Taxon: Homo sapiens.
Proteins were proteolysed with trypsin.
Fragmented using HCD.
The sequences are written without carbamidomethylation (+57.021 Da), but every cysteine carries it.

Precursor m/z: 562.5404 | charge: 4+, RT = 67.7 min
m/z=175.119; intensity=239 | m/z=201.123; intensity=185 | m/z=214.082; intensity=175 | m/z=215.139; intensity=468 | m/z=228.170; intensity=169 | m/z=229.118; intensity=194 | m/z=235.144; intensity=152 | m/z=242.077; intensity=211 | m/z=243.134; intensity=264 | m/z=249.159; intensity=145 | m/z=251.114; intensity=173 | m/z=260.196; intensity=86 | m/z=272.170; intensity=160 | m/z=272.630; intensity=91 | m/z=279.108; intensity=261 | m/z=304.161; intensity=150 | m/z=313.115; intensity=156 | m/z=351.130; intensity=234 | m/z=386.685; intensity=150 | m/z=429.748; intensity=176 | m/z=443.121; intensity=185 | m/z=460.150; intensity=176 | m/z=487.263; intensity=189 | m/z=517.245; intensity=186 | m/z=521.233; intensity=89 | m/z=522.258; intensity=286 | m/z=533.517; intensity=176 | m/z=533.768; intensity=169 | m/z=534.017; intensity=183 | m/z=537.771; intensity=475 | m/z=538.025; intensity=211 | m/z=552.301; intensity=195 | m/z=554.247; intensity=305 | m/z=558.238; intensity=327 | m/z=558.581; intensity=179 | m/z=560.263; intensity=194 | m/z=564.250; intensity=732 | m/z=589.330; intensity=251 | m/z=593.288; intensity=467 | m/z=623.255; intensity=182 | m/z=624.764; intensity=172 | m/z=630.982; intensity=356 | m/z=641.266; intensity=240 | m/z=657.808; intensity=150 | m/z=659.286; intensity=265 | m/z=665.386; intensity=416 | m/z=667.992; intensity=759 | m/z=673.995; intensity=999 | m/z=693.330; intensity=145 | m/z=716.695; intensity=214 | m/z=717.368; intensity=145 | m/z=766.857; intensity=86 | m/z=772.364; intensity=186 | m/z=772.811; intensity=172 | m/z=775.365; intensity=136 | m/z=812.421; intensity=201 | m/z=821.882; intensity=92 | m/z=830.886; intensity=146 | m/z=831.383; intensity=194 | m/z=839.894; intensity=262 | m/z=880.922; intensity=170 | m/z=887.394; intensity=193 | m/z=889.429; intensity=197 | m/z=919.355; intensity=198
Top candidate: VKELVEFAQDDDRLREER, 0.99
Mods: none | Intensity explained: 37% | From protein: Clathrin interactor 1 (CLINT1, Q14677) | Residues the ladder does not order: F7-D11, R13-E16
Ion assignments: y16+++ 674.00 | y17++++ 537.77 | y14+++ 593.29 | y15+++ 630.98 | y13++ 839.89 | y1 175.12 | y17+++ 716.70 | y17++++ isotope 538.03 | y14++ 889.43 | y13+++ 560.26 | y13-NH3++ 831.38 | y7++ 487.26 | y12+++ 517.25 | y6++ 429.75 | y14-NH3++ 880.92 | b2 228.17 | y10-NH3++ 657.81 | y2 304.16 | y13-H2O++ 830.89 | y11-NH3++ 693.33 | y12++ 775.37 | y12-NH3++ 766.86